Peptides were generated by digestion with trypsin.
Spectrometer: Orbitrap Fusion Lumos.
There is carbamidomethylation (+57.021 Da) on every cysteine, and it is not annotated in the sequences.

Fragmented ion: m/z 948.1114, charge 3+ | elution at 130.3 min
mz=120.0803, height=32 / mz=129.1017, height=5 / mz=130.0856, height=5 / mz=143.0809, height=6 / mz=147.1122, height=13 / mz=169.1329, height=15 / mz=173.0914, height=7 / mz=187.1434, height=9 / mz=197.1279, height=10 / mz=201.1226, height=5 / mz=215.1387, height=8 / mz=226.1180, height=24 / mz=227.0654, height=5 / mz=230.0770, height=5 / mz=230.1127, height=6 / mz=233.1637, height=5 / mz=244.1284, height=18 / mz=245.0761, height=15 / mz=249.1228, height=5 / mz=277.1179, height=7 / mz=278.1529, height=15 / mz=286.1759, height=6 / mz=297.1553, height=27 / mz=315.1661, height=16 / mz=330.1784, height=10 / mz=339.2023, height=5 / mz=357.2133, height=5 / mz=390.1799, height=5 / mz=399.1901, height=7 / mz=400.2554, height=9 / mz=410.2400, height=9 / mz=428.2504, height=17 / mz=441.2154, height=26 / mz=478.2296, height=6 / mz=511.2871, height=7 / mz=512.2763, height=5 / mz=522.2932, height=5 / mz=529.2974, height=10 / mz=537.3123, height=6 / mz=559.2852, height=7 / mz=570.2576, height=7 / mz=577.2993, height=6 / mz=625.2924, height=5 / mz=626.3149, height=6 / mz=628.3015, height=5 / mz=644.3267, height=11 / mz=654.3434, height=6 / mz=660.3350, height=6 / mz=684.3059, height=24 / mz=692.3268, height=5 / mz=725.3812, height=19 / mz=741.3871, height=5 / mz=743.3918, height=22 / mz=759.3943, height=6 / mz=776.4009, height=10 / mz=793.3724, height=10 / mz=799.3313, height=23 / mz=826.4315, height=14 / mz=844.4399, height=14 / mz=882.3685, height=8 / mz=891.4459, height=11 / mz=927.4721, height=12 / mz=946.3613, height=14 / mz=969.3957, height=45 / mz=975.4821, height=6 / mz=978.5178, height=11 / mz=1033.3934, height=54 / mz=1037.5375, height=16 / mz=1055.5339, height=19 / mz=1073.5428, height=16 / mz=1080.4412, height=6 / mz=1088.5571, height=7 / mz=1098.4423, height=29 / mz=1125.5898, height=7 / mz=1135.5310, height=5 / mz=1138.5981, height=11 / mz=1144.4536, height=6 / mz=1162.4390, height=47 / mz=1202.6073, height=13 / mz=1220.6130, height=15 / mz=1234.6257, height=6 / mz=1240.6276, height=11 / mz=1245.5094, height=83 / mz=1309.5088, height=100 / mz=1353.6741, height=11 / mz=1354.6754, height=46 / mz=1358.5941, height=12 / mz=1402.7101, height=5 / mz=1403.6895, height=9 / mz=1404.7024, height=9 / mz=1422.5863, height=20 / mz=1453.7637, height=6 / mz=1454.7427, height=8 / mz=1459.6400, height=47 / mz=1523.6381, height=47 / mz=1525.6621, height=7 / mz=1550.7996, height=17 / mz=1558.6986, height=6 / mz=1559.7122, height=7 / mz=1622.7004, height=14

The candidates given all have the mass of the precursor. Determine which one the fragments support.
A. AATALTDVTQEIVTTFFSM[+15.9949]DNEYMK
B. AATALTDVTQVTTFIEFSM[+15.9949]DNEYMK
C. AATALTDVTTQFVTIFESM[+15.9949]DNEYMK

Option C, AATALTDVTTQFVTIFESM[+15.9949]DNEYMK. Matched ions (b and y): 16 for A, 18 for B and 23 for C.

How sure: secure, 99%
Explained peaks:
- y10, 1309.5088
- y10-64, 1245.5094
- y8, 1033.3934
- y12, 1523.6381
- y9, 1162.4390
- y12-64, 1459.6400
- y8-64, 969.3957
- Imm-F, 120.0803
- y9-64, 1098.4423
- b4-18, 297.1553
- y3, 441.2154
- b3-18, 226.1180
- y5, 684.3059
- y6, 799.3313
- b8, 743.3918
- y11, 1422.5863
- b8-18, 725.3812
- b11-18, 1055.5339
- b3, 244.1284
- b5, 428.2504
- b11, 1073.5428
- b4, 315.1661
- b12, 1220.6130
- y2, 278.1529
- y7, 946.3613
- y13, 1622.7004
- b9-18, 826.4315
- b9, 844.4399
- y1, 147.1122
- b12-18, 1202.6073
- y11-64, 1358.5941
- b10-18, 927.4721
- b7, 644.3267
- b6, 529.2974
- int LT-18, 197.1279
- b5-18, 410.2400
- int LT-28, 187.1434
- b14-17 M+1, 1404.7024
- b14-17, 1403.6895
- a5, 400.2554
- int LT, 215.1387
- y7-64, 882.3685
- y13-64 M+1, 1559.7122
- b6-18, 511.2871
- y4-17^2+, 277.1179
- y4, 570.2576
- int AT, 173.0914
- b7-18, 626.3149
- int TQ, 230.1127
- int TAL, 286.1759
- b2, 143.0809
- y13-64, 1558.6986
- int TTQF, 478.2296
- b14-18, 1402.7101
- int DN, 230.0770
- int VT, 201.1226
- int ATAL, 357.2133
- y1-17, 130.0856
- y1-18, 129.1017